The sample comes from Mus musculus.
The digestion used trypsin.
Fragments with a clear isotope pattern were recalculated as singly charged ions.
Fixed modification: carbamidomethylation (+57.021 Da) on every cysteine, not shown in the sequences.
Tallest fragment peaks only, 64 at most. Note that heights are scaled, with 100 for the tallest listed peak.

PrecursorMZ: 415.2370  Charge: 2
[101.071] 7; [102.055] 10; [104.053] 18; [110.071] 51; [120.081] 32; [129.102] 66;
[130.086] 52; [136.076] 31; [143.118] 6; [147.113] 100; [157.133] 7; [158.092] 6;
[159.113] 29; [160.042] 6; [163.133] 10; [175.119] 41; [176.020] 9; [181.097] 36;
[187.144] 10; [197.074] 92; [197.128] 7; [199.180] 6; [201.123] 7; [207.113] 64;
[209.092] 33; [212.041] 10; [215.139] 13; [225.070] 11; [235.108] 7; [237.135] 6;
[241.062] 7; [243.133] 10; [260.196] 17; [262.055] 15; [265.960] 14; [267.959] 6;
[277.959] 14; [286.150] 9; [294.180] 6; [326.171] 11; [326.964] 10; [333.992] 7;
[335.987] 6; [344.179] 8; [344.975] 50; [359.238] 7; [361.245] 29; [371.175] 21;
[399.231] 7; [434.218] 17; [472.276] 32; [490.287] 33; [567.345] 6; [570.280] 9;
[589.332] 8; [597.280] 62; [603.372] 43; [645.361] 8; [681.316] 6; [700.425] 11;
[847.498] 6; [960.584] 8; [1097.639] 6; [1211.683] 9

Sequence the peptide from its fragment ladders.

The uncharged mass of the precursor at m/z 415.2370 (2+) is 828.459 Da.

With water plus a proton (19.018) as the starting point, the y ladder from the C-terminus reads:
y1 147.113: +128.095 = K
y2 260.196: +113.083 = L/I
y3 361.245: +101.049 = T
y4 490.287: +129.042 = E
y5 603.372: +113.085 = L/I
y6 700.425: +97.053 = P
Gap between the last y ion and the whole peptide (MH+): 129.04 = E

Result: EPLETLK, 828.459 Da (calculated). The masses do not tell L from I, so that choice is not read from the ladders.

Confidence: probable
Close rivals: EPLTELK [outside chance]
Annotation (top candidate): 147.11 -> y(1), 260.20 -> y(2), 361.25 -> y(3), 490.29 -> y(4), 603.37 -> y(5), 700.43 -> y(6), 570.28 -> b(5), 129.10 -> y(1)-H2O, 130.09 -> y(1)-NH3, 472.28 -> y(4)-H2O, 237.14 -> y(4)-NH3^2, 209.09 -> b(2)-H2O, 102.06 -> a(1), 326.17 -> internal LET-H2O, 344.18 -> internal LET